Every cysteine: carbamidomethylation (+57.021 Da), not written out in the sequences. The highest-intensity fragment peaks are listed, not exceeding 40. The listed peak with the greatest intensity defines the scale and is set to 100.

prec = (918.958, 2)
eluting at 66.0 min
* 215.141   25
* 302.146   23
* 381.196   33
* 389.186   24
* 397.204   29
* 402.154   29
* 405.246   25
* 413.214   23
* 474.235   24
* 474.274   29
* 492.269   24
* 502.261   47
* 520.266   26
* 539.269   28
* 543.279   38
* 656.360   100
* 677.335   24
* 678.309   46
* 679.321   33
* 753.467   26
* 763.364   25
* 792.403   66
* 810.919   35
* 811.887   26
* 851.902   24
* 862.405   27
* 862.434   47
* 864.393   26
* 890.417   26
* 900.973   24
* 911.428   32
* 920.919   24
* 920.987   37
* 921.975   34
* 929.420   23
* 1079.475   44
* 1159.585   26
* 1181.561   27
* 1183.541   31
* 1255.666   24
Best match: TLVDNISTMALLCTER
How sure: very weak
Measured neutral mass: 1835.901 Da
Peak assignments: 215.141 b2, 543.279 b5, 656.360 b6, 811.887 y14++, 862.434 y7, 1159.585 b11, 1181.561 y10, 1255.666 b12-NH3

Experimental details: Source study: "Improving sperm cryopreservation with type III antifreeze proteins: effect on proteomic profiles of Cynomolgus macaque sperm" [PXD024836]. The proteins were cleaved with trypsin. Data acquired on timsTOF Pro.